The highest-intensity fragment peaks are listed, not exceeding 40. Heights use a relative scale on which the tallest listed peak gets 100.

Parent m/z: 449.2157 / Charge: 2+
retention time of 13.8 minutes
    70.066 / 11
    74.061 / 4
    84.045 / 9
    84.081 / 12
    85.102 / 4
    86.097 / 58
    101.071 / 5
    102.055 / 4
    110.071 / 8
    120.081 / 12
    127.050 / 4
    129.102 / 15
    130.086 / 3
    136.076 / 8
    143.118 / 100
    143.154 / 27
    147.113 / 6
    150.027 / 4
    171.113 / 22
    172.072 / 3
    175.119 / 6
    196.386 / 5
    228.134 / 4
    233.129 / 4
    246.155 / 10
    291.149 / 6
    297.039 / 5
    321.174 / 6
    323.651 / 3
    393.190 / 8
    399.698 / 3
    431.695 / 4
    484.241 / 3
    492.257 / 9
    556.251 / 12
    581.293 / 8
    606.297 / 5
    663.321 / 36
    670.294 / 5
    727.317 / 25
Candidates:
1) GLGNYM[+15.9949]AR 99%
Mods: oxidation on M6
Formula: C37H60N12O12S
Explained intensity: 64%
Cleavages seen: 6 of 7
Peaks accounted for:
175.119 y1
246.155 y2
393.190 y3
556.251 y4
670.294 y5
727.317 y6
171.113 b2
228.134 b3
492.257 y4-CH4SO
606.297 y5-CH4SO
663.321 y6-CH4SO
143.118 a2
172.072 int. GN
86.097 imm. L/I
136.076 imm. Y

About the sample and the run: The origin of the sample is Sordaria macrospora. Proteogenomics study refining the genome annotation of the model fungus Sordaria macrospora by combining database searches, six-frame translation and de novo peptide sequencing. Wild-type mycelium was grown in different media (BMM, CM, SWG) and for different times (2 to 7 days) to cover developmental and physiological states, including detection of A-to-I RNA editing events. Experimental condition: strain: R19027 (wild type); genotype: wild type; genome: PRJNA391581; material: mycelium; time: 7 days; medium: BMM liquid medium; method: trypsin digestion, pH 8. Protein digestion was performed with trypsin.